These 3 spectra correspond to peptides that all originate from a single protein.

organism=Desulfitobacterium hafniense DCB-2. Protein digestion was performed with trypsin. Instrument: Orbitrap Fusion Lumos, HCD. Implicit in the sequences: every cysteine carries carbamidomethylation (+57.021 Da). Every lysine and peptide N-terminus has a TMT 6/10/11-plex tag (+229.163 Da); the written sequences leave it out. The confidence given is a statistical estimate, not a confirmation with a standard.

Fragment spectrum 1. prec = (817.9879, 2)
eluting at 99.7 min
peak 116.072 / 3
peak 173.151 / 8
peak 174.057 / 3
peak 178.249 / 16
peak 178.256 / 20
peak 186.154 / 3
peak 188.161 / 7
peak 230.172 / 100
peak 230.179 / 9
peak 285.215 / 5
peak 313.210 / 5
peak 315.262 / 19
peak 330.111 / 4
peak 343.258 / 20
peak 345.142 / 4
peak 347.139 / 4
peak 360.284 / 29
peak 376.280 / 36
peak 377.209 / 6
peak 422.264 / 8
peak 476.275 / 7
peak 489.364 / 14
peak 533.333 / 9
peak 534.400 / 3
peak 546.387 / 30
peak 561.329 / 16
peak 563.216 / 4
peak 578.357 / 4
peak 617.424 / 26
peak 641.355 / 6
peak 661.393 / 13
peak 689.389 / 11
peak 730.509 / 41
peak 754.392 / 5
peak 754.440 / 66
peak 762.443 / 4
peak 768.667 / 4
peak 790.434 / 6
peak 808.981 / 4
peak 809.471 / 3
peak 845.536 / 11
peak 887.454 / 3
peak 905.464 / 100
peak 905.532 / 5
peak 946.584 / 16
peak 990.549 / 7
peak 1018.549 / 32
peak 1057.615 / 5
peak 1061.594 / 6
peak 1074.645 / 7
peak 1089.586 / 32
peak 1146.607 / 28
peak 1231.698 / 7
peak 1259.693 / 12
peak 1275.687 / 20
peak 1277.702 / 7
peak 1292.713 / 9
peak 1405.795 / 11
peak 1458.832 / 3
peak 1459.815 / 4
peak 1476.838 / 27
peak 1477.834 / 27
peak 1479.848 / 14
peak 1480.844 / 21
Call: LW(diox)QTDLAGLK (very likely, 90%)
Matched peaks:
376.280  y1
489.364  y2
546.387  y3
617.424  y4
730.509  y5
845.536  y6
946.584  y7
1074.645  y8
1292.713  y9
343.258  b1
561.329  b2
689.389  b3
790.434  b4
905.464  b5
1018.549  b6
1089.586  b7
1146.607  b8
1259.693  b9
1057.615  y8-NH3
1275.687  y9-NH3
887.454  b5-H2O
315.262  a1
533.333  a2
661.393  a3
762.443  a4
990.549  a6
1061.594  a7
1231.698  a9
808.981  p-H2O²⁺
809.471  p-NH3²⁺
345.142  int QTD
347.139  int W(diox)Q
563.216  int W(diox)QTD
230.172  intact tag

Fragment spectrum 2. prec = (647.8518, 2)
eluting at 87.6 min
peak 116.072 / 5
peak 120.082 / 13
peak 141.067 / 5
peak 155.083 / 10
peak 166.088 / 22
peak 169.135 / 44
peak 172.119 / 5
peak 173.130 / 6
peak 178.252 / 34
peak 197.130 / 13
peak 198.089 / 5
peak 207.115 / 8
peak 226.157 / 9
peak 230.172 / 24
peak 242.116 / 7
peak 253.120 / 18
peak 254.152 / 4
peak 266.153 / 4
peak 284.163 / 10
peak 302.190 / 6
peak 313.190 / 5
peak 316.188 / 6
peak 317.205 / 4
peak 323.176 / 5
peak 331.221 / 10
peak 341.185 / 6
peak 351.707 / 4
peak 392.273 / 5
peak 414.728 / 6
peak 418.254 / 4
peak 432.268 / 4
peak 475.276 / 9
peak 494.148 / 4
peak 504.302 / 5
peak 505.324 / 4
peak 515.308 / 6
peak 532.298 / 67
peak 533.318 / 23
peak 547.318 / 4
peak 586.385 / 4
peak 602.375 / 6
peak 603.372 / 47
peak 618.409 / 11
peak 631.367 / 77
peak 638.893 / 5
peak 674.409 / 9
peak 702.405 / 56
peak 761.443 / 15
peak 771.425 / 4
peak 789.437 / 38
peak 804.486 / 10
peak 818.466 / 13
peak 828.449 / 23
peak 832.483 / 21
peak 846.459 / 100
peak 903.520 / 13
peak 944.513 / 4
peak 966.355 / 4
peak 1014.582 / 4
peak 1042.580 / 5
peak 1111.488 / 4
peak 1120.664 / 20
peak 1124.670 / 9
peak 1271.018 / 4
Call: STGGVASGPVSF (near certain, 99%)
Matched peaks:
166.088  y1
253.120  y2
317.205  b1
418.254  b2
475.276  b3
532.298  b4
631.367  b5
702.405  b6
789.437  b7
846.459  b8
1042.580  b10
771.425  b7-H2O
828.449  b8-H2O
504.302  a4
603.372  a5
674.409  a6
761.443  a7
818.466  a8
1014.582  a10
155.083  int GP
169.135  int PV-CO
197.130  int PV
242.116  int SGP
254.152  int GPV
266.153  int PVS-H2O
284.163  int PVS
341.185  int SGPV
120.082  imm. F
230.172  intact tag

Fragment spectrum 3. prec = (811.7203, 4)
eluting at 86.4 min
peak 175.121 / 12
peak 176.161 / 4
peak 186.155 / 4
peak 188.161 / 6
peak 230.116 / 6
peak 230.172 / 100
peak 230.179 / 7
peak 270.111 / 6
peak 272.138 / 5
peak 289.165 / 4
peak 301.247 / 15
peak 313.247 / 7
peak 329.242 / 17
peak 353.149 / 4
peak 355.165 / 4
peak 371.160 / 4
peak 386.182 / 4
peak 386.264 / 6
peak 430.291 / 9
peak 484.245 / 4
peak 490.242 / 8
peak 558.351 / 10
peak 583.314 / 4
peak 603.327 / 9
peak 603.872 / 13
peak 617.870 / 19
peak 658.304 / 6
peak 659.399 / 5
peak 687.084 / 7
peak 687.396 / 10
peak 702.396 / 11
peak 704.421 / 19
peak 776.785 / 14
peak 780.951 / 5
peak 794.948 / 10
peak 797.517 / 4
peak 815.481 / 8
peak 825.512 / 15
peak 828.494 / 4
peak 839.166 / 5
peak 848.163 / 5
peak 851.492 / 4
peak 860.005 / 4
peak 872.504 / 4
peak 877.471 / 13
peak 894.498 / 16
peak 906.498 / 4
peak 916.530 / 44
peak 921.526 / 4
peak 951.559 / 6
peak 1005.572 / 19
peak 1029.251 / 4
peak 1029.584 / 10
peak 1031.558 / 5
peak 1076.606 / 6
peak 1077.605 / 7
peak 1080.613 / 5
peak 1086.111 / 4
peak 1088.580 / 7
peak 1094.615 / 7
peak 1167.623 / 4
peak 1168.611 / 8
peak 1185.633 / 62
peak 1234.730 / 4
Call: VTQEW(kyn)KPAGELKPGDTIVLSNNR (very likely, 90%)
Matched peaks:
175.121  y1
289.165  y2
490.242  y4
603.327  y5
702.396  y6
815.481  y7
916.530  y8
1031.558  y9
1088.580  y10
1185.633  y11
828.494  y13²⁺
921.526  y15²⁺
1005.572  y17²⁺
329.242  b1
430.291  b2
558.351  b3
687.396  b4
877.471  b5
1234.730  b6
617.870  b6²⁺
794.948  b10²⁺
851.492  b11²⁺
687.084  b12³⁺
776.785  b15³⁺
848.163  b17³⁺
272.138  y2-NH3
386.182  y3-NH3
1167.623  y11-H2O
1168.611  y11-NH3
301.247  a1
659.399  a4
230.116  int TQ
270.111  int PGD
355.165  int PAGE
371.160  int PGDT
484.245  int PGDTI
583.314  int PGDTIV
825.512  int PAGELK
230.172  intact tag

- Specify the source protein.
  Ribonucleoside-diphosphate reductase (Dhaf_0267, B8G0R6).

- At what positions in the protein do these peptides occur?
  STGGVASGPVSF (146-157), VTQEWKPAGELKPGDTIVLSNNR (362-384), LWQTDLAGLK (519-528).

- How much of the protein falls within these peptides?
  45 of 1153 amino acid residues (4%).